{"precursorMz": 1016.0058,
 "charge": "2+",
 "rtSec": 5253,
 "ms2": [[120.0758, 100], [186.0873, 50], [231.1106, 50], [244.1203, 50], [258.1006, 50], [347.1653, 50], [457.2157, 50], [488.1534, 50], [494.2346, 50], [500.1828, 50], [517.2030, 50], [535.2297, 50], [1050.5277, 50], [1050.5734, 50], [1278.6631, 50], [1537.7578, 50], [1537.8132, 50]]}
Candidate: FAQFGSDLDAATQYVLER
Reliability: tentative
Competing matches: none found
Assigned peaks:
* 347.1653 = b3
* 494.2346 = b4
* 1050.5734 = y9
* 1278.6631 = y11
* 1537.7578 = y14

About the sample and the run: The material is from Chlamydomonas reinhardtii. Digest: trypsin. The measurements were made on TripleTOF 5600.